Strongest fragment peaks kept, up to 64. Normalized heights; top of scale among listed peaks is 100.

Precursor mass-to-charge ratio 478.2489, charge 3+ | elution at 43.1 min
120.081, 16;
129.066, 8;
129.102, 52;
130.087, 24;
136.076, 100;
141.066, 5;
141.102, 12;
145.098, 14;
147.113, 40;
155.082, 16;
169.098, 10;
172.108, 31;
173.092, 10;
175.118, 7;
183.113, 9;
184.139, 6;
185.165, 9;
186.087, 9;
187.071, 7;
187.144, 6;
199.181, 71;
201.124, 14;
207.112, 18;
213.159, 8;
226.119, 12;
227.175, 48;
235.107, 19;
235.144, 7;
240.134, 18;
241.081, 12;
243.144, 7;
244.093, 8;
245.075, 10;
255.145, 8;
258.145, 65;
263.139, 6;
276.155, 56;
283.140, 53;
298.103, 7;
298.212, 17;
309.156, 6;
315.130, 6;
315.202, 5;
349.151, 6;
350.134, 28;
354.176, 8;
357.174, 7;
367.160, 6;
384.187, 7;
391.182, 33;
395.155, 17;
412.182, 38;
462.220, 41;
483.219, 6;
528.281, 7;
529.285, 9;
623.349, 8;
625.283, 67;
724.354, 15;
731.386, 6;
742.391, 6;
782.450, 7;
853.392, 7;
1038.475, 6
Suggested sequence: LLAPGQEVYADEK (high)
Chemical formula: C64H101N15O22
Precursor error: +0.2 ppm
Intensity explained: 75%
Cleavages seen: 10 of 12
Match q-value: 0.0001
From protein: Mucin-2 (Fcgbpl1, E9PVG8)
Observed mass: 1431.725 Da
Fragment ions:
120.081, 16 = ?;
129.066, 8 = ?;
129.102, 52 = y1-H2O;
130.087, 24 = y1-NH3;
136.076, 100 = imm Y;
141.066, 5 = ?;
141.102, 12 = int(AP-CO);
145.098, 14 = ?;
147.113, 40 = y1;
155.082, 16 = int(PG);
169.098, 10 = int(AP);
172.108, 31 = ?;
173.092, 10 = ?;
175.118, 7 = ?;
183.113, 9 = ?;
184.139, 6 = ?;
185.165, 9 = ?;
186.087, 9 = int(GQ);
187.071, 7 = int(AD);
187.144, 6 = ?;
199.181, 71 = a2;
201.124, 14 = ?;
207.112, 18 = int(YA-CO);
213.159, 8 = ?;
226.119, 12 = int(APG);
227.175, 48 = b2;
235.107, 19 = int(YA);
235.144, 7 = int(VY-CO);
240.134, 18 = ?;
241.081, 12 = ?;
243.144, 7 = ?;
244.093, 8 = ?;
245.075, 10 = int(DE);
255.145, 8 = ?;
258.145, 65 = y2-H2O;
263.139, 6 = int(VY);
276.155, 56 = y2;
283.140, 53 = int(PGQ);
298.103, 7 = ?;
298.212, 17 = b3;
309.156, 6 = ?;
315.130, 6 = int(GQE);
315.202, 5 = ?;
349.151, 6 = ?;
350.134, 28 = int(YAD);
354.176, 8 = int(APGQ);
357.174, 7 = int(QEV);
367.160, 6 = ?;
384.187, 7 = ?;
391.182, 33 = y3;
395.155, 17 = ?;
412.182, 38 = int(PGQE);
462.220, 41 = y4;
483.219, 6 = ?;
528.281, 7 = ?;
529.285, 9 = ?;
623.349, 8 = ?;
625.283, 67 = y5;
724.354, 15 = y6;
731.386, 6 = ?;
742.391, 6 = ?;
782.450, 7 = ?;
853.392, 7 = y7;
1038.475, 6 = y9

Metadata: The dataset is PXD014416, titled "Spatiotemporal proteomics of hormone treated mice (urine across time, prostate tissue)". Sample organism: Mus musculus. Recorded for this sample: material: prostate; treatment: untreated; time: 8 weeks. Cleavage enzyme: trypsin. Instrument: Q Exactive, HCD.